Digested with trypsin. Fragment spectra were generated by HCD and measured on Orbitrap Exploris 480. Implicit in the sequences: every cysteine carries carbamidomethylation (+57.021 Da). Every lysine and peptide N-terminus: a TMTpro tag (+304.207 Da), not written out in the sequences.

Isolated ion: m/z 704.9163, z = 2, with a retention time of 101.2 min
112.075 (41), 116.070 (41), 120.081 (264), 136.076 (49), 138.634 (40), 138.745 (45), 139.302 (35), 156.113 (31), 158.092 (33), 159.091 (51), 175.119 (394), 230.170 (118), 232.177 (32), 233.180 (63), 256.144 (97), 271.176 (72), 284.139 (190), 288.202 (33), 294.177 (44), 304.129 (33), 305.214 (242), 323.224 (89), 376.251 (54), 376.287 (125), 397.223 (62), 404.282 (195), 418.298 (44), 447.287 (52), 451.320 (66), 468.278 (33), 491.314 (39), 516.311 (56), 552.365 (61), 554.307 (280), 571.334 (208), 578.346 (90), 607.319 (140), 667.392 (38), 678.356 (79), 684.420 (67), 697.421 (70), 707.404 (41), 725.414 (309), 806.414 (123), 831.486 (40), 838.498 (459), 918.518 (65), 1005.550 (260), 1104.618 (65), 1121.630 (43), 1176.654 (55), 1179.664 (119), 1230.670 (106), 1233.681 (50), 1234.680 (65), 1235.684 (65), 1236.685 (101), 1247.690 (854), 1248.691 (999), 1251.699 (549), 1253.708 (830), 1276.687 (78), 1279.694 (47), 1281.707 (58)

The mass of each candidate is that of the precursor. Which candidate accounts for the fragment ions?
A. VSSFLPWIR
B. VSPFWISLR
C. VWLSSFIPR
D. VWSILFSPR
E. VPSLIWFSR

VSSFLPWIR, candidate A. Counting the matched b and y ions gives 13 for A, 7 for B, 3 for C, 3 for D and 3 for E.

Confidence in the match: 99%
Annotated peaks: 120.081 = F immonium, 158.092 = y(1)-NH3, 159.091 = W immonium, 175.119 = y(1), 271.176 = y(2)-NH3, 288.202 = y(2), 305.214 = whole tag, 376.287 = a(1), 397.223 = internal LPW, 404.282 = b(1), 491.314 = b(2), 554.307 = y(4)-NH3, 571.334 = y(4), 578.346 = b(3), 667.392 = y(5)-NH3, 684.420 = y(5), 697.421 = a(4), 707.404 = b(4)-H2O, 725.414 = b(4), 831.486 = y(6), 838.498 = b(5), 918.518 = y(7), 1005.550 = y(8), 1121.630 = b(7)